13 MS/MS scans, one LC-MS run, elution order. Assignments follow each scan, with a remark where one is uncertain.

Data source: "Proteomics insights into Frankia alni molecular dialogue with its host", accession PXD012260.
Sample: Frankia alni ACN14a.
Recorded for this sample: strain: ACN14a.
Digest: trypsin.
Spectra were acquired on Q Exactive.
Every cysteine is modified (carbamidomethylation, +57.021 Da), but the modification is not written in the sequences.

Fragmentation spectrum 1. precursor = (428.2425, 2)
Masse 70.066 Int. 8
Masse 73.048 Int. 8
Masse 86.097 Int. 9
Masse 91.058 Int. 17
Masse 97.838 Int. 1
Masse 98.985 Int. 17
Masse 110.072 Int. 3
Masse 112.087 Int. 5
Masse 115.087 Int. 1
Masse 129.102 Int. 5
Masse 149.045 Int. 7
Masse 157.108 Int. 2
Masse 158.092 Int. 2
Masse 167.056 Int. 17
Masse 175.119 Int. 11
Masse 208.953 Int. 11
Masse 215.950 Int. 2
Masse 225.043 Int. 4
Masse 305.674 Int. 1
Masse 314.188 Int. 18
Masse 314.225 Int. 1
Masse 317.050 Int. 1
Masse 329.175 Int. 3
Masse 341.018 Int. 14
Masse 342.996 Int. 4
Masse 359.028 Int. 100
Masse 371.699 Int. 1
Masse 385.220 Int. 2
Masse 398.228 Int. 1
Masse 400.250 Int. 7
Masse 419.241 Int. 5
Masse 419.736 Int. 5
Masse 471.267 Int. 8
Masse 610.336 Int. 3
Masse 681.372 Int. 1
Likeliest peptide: LDRPQAR
Certainty: 0.90
Stretches of unproven order: P4-Q5
Peak labels:
70.066: immonium P
86.097: immonium L/I
112.087: immonium R-NH3
157.108: y1-H2O
158.092: y1-NH3
175.119: y1
305.674: b5 2+
314.188: y5 2+
371.699: y6 2+
385.220: b3
419.241: p-H2O 2+
419.736: p-NH3 2+
471.267: y4
610.336: b5
681.372: b6

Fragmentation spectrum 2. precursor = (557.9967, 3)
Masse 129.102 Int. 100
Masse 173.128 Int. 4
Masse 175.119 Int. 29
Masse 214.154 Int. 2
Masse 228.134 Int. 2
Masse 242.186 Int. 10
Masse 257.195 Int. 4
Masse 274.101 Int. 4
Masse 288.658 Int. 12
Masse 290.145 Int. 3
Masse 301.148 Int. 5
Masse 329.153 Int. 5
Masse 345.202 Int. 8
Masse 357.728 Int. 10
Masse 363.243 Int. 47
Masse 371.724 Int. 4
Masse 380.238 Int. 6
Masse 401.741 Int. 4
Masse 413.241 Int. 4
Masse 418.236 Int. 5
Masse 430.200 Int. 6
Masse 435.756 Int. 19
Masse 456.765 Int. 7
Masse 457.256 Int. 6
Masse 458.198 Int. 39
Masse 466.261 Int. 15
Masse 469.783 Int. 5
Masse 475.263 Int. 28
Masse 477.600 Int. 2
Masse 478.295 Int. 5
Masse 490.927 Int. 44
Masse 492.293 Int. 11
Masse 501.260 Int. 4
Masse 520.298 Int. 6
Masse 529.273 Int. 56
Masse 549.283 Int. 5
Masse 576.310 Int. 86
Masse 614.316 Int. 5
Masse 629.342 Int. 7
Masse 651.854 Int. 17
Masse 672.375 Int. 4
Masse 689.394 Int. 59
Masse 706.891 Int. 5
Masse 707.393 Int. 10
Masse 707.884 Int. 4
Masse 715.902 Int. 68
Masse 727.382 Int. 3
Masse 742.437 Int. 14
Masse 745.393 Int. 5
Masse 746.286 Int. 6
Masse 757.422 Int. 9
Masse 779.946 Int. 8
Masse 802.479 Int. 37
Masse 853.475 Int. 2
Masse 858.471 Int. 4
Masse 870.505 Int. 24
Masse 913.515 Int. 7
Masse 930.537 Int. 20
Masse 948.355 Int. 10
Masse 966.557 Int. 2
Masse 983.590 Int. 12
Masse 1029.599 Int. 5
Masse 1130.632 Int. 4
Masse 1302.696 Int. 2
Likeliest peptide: unknown

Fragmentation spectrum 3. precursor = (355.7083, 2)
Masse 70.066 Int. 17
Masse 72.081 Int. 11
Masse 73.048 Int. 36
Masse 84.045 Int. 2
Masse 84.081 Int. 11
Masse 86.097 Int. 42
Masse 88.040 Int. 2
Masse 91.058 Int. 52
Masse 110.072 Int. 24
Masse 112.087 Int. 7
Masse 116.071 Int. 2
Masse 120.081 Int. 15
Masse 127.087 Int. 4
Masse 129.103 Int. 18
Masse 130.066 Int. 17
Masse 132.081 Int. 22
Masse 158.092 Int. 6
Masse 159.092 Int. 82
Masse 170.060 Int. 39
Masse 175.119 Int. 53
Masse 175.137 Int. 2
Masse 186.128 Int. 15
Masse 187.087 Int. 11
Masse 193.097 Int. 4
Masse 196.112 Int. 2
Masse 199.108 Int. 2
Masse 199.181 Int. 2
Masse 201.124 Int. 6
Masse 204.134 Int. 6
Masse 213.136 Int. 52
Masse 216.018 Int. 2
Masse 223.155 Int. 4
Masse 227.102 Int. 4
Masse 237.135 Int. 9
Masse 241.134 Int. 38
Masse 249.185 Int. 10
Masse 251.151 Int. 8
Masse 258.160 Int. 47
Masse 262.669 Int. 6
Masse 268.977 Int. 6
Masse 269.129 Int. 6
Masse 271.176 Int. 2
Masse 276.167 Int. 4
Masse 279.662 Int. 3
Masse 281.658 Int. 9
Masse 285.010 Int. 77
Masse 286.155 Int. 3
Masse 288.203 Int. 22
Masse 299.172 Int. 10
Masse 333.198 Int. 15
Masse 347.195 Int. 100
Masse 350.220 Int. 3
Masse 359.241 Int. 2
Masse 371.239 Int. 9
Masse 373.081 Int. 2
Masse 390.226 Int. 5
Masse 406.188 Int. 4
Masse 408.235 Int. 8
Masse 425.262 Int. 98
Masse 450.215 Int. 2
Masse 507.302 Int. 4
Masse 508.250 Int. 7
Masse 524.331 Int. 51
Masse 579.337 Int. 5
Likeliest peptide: not identified

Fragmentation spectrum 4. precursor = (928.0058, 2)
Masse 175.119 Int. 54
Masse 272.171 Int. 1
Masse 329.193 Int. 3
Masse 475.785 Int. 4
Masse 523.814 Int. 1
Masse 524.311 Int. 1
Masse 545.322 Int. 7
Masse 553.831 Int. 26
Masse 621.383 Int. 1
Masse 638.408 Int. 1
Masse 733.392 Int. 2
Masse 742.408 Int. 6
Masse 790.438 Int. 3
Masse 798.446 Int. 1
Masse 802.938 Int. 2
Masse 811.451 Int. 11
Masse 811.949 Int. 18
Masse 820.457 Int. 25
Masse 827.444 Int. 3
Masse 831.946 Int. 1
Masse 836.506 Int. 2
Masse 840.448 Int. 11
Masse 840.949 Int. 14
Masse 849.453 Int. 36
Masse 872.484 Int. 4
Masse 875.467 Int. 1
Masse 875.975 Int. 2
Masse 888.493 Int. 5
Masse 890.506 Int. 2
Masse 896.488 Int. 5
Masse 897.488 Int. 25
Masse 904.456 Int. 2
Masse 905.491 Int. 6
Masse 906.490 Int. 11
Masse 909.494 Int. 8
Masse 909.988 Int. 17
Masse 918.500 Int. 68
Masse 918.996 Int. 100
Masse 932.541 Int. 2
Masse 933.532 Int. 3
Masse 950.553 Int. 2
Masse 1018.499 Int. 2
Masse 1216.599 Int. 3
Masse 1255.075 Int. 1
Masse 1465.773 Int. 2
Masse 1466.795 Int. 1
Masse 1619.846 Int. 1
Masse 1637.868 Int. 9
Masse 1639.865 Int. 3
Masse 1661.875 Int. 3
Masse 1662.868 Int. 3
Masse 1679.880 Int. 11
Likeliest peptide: unidentified

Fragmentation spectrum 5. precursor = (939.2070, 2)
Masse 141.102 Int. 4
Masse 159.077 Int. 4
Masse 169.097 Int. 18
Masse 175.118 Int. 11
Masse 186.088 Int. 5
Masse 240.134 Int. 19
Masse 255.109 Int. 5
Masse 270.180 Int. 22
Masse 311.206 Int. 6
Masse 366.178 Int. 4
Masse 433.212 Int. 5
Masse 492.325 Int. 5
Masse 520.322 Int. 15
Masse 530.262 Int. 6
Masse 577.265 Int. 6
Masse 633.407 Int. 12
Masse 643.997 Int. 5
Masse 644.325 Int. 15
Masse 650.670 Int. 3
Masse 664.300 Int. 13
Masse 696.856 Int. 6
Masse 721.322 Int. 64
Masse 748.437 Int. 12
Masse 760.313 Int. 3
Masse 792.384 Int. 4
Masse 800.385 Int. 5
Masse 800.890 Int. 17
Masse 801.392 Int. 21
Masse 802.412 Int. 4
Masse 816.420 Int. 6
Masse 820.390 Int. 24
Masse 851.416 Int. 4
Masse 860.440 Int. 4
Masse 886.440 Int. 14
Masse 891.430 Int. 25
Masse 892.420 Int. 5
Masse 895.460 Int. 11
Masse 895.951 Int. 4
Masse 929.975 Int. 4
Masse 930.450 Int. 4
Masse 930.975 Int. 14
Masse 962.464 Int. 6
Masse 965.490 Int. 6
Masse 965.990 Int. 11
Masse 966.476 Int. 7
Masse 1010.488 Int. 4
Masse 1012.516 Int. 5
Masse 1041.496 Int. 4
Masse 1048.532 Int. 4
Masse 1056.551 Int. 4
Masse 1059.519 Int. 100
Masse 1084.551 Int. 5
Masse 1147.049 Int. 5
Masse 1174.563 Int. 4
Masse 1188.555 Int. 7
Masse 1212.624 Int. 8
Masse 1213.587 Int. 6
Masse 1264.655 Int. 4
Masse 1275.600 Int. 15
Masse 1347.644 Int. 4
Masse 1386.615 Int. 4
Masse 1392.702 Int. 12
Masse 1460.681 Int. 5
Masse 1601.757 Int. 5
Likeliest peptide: not identified

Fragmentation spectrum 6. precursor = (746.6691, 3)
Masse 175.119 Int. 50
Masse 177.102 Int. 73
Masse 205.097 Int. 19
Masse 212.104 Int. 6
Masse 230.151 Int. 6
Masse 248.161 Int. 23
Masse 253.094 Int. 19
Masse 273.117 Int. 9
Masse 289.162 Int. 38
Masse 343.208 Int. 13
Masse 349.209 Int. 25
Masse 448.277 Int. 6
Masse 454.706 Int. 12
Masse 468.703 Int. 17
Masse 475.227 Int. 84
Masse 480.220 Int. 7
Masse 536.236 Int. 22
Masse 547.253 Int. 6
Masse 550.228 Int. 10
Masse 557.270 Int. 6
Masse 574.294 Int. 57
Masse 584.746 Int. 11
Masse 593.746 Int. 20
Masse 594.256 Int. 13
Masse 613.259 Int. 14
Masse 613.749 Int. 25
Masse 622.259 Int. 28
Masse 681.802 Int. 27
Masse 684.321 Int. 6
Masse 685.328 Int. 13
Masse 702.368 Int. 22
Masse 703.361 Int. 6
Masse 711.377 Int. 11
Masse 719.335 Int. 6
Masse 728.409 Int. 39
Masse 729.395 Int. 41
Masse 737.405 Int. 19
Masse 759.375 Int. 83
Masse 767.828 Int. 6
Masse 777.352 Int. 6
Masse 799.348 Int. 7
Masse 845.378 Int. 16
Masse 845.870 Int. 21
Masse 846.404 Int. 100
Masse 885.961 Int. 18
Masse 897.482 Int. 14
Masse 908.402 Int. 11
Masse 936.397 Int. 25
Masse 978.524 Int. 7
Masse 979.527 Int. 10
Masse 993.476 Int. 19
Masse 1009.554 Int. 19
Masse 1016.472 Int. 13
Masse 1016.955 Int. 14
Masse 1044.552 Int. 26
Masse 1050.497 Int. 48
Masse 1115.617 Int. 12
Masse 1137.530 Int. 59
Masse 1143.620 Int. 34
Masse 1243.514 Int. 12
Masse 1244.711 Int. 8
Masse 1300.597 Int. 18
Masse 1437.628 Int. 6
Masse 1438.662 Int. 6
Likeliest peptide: unassigned
Part of the spectrum fits: AAGVAREELFVTTK, charge 2, m/z 746.41; its peaks: y2 248.161, y3 349.209, y4 448.277, b9 897.482, b10 1044.552, b11 1143.620

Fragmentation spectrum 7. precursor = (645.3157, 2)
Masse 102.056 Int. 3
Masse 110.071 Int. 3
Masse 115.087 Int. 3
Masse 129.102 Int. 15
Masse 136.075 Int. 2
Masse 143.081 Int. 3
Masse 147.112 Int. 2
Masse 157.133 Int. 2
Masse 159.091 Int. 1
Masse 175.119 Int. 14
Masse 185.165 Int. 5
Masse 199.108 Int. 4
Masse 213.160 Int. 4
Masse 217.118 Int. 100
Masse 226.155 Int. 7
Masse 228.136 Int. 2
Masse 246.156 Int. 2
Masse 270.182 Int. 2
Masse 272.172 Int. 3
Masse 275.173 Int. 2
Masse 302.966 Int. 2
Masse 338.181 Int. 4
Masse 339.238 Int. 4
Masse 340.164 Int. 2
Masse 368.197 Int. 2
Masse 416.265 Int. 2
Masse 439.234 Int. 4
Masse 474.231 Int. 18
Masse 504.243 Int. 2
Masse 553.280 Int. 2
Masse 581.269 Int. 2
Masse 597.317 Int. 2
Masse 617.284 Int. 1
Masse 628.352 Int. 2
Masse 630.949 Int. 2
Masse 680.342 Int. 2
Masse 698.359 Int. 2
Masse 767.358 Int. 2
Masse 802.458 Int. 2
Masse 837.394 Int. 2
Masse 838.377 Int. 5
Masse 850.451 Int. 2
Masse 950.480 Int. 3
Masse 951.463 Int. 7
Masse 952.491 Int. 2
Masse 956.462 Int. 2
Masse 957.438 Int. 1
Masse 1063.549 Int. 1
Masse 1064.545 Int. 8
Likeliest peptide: AAAGSVGTTEEVPT
Certainty: 0.60
Peak labels:
102.056: y1-H2O
115.087: a2
143.081: b2
199.108: y2-H2O
217.118: y2
340.164: b5-H2O
439.234: b6-H2O
698.359: b9-H2O

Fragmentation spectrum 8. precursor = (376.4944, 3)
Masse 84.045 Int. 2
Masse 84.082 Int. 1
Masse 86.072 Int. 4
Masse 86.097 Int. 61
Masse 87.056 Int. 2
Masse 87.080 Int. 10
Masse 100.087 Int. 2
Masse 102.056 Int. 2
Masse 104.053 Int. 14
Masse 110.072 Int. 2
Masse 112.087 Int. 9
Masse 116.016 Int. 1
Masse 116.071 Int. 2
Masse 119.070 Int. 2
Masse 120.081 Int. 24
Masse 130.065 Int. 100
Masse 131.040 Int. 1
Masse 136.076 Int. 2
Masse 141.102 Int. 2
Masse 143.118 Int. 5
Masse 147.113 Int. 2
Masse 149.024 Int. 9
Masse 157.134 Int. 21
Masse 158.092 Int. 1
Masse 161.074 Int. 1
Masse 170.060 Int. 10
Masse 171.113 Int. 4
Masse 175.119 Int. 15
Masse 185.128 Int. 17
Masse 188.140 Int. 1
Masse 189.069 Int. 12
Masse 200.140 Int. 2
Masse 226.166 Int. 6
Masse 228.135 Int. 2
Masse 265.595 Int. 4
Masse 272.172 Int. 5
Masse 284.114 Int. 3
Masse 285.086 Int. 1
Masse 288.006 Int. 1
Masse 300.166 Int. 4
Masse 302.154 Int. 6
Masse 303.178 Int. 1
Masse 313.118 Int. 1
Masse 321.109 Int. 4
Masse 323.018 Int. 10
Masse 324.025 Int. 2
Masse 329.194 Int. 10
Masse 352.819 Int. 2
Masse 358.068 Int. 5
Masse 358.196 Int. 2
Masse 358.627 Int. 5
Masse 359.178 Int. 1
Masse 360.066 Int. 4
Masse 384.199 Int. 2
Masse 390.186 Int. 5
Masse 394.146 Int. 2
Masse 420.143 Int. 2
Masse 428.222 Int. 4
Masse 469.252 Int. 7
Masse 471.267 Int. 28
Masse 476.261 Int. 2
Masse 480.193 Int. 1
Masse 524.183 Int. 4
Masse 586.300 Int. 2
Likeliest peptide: none found

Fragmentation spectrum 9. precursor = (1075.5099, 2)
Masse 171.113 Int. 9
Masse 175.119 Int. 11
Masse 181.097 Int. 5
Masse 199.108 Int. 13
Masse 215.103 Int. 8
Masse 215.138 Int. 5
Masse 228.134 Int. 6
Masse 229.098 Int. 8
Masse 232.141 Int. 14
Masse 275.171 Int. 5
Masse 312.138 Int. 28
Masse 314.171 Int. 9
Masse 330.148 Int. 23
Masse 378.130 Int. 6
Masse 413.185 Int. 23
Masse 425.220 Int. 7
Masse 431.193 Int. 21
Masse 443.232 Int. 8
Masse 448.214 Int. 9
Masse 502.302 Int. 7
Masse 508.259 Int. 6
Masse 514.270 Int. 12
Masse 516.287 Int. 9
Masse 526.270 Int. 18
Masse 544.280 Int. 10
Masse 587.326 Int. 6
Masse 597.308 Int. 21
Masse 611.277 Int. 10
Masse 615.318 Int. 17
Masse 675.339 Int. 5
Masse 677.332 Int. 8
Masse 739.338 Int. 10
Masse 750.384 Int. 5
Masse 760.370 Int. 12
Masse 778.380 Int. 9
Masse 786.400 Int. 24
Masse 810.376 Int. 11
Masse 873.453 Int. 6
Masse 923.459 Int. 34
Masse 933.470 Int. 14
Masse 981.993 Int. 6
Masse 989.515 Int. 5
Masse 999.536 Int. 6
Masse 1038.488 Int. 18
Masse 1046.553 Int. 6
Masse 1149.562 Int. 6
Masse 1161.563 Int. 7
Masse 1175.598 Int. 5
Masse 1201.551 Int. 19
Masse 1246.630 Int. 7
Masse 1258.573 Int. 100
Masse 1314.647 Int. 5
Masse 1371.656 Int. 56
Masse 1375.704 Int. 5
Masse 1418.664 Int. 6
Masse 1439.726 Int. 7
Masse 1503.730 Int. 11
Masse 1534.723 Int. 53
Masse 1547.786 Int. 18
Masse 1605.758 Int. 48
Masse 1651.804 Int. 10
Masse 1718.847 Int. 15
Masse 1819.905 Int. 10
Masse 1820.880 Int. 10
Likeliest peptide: TPMTLAYLGYDLAQYSEGR as its M+1 isotope
Certainty: 0.90
Stretches of unproven order: T1-P2, S16-E17
Peak labels:
171.113: a2
175.119: y1
181.097: b2-H2O
199.108: b2
215.138: internal-TL
232.141: y2
312.138: b3-H2O
330.148: b3
413.185: b4-H2O
431.193: b4
443.232: internal-PMTL
448.214: y4
514.270: internal-PMTLA
516.287: a5
526.270: b5-H2O
544.280: b5
587.326: a6
597.308: b6-H2O
611.277: y5
615.318: b6
677.332: y12-H2O 2+
739.338: y6
750.384: a7
760.370: b7-H2O
778.380: b7
810.376: y7
873.453: b8-H2O
923.459: y8
1038.488: y9
1201.551: y10
1258.573: y11
1371.656: y12
1534.723: y13
1605.758: y14
1718.847: y15
1819.905: y16

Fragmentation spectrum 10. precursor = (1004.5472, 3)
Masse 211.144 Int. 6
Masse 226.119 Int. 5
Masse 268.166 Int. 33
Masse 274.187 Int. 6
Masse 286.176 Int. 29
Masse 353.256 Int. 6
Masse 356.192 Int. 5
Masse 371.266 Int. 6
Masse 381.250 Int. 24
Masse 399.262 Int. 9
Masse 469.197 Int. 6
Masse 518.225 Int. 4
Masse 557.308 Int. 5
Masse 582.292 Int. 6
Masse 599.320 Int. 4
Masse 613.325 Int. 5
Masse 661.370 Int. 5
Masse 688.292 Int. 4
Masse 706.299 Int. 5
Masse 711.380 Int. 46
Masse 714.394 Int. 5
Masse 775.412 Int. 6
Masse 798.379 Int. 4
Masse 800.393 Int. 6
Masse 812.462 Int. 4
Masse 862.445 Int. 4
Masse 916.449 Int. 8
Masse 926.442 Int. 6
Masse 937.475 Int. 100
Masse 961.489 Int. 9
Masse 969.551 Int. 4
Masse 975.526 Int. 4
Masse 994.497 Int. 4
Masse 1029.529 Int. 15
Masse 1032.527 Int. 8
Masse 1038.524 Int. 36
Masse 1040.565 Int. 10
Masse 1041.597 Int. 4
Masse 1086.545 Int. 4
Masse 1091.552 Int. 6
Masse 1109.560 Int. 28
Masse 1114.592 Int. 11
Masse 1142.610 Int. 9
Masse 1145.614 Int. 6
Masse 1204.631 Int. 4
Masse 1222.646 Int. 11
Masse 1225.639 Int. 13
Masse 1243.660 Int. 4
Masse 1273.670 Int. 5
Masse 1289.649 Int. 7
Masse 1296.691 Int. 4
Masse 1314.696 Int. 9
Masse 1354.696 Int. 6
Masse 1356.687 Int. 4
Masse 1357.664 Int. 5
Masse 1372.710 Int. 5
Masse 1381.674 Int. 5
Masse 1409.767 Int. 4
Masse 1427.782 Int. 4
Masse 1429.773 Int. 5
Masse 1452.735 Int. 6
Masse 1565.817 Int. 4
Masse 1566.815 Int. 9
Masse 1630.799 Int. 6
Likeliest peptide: none found

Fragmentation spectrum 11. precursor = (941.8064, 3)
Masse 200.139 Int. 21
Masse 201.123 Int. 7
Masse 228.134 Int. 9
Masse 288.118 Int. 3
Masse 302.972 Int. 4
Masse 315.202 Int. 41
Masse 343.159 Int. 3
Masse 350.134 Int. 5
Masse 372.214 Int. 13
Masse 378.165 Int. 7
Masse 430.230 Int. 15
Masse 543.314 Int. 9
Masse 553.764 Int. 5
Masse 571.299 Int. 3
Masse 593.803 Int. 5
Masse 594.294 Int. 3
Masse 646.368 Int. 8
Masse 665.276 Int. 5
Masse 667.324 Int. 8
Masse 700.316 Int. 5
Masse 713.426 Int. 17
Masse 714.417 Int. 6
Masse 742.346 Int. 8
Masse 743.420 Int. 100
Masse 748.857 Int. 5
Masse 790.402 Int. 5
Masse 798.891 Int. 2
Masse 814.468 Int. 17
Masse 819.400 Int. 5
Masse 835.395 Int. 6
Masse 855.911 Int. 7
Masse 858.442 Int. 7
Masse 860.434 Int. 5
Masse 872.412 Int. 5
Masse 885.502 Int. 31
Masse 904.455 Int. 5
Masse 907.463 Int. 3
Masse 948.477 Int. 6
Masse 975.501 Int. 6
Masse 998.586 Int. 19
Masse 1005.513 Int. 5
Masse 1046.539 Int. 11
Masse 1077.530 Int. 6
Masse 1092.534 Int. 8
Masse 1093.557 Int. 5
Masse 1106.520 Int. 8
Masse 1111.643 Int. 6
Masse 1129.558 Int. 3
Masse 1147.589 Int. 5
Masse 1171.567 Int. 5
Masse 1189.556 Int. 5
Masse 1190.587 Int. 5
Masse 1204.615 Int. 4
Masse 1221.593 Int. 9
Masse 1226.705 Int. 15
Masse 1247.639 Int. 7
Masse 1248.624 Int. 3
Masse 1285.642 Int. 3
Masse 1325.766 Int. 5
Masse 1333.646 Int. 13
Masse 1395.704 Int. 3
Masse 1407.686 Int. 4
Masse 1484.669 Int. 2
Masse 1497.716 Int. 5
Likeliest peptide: SATTDLEATLEGLLSVESFDPPAGFVR as its M+1 isotope
Certainty: 0.90
Stretches of unproven order: S1-G12, S15-V16, P22-R27
Peak labels:
343.159: b4-H2O
350.134: internal-SFD
372.214: y7 2+
646.368: y6
700.316: b7-H2O
743.420: y7
858.442: y8
1005.513: y9
1092.534: y10
1189.556: b12
1221.593: y11
1407.686: y13

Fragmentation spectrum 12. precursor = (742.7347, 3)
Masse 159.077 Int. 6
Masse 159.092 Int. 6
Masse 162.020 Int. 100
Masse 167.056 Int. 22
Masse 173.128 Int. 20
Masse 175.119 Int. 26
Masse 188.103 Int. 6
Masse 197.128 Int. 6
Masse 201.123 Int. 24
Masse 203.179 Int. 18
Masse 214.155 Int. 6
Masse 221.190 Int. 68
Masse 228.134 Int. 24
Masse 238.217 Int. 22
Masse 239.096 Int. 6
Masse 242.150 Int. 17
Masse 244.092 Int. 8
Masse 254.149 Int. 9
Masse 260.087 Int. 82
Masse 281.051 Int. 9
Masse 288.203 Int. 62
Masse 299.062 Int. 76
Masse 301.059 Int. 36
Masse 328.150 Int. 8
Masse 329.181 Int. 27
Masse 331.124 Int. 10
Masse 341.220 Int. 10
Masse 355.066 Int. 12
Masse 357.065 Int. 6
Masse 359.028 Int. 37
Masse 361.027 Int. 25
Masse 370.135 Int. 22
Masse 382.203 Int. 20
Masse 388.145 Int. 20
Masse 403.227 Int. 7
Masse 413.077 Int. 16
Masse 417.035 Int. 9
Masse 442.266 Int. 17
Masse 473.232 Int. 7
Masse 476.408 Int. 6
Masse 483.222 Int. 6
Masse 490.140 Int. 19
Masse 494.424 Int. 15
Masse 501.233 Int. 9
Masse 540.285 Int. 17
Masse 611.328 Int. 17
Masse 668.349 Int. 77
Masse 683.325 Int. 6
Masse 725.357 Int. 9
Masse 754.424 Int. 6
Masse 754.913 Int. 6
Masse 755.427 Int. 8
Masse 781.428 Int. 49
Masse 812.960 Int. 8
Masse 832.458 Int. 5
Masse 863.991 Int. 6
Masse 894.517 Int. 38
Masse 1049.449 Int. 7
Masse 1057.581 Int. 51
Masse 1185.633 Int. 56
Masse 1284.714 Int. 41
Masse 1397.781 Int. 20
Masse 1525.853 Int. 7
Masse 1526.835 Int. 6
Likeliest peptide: no peptide assigned

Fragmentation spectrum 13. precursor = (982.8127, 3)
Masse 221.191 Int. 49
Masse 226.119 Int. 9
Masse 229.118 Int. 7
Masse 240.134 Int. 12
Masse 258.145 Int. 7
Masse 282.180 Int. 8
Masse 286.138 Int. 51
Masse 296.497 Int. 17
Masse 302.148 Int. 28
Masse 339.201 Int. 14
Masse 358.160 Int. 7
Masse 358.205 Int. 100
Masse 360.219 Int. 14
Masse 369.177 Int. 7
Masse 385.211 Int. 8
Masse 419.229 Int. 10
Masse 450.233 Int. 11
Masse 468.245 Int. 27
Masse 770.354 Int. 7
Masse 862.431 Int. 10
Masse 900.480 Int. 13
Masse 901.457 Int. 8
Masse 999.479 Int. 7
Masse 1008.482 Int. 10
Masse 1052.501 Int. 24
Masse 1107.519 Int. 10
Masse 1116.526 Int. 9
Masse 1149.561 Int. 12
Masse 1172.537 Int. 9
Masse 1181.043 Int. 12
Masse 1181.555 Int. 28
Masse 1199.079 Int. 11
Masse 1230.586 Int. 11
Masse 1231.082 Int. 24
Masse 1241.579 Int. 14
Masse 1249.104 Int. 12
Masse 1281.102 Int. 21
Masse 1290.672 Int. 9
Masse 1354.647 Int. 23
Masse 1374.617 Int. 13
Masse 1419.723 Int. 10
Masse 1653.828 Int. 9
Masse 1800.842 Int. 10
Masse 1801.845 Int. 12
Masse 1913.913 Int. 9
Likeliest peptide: unassigned